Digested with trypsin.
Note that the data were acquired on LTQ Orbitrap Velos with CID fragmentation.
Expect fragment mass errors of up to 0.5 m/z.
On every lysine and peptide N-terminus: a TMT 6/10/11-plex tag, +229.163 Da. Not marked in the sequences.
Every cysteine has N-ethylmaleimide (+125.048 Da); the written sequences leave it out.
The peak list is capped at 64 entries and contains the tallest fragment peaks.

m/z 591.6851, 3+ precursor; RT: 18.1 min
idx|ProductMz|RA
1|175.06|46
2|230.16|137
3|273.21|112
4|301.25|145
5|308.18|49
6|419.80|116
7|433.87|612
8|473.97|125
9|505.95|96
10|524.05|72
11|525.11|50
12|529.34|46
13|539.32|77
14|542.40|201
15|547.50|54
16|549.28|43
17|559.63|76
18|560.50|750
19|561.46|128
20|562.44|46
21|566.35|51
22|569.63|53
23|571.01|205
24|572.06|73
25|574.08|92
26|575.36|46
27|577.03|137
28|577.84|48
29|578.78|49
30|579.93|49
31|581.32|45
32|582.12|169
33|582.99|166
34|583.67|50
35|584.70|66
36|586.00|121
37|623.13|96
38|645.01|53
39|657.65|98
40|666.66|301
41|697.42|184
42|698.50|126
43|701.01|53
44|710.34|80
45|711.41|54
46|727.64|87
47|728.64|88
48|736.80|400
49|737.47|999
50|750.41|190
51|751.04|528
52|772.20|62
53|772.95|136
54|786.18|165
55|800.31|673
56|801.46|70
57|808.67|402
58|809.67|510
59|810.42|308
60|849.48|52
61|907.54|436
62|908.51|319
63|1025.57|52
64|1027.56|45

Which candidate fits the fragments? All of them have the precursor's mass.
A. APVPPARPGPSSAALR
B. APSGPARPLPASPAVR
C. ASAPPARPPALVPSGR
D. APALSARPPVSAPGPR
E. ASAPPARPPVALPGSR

Select B (APSGPARPLPASPAVR).

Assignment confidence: 0.99
Peaks accounted for: y1 at 175.06; a1 at 273.21; b1 at 301.25; b7++ at 433.87; y5 at 529.34; b4 at 542.40; precursor-H2O+++ at 586.00; b11++ at 623.13; y13++ at 645.01; b12++ at 666.66; y7 at 697.42; b6 at 710.34; y15++ at 736.80; b14++ at 750.41; b15++ at 800.31; b7-NH3 at 849.48; y9 at 907.54; y9 iso1 at 908.51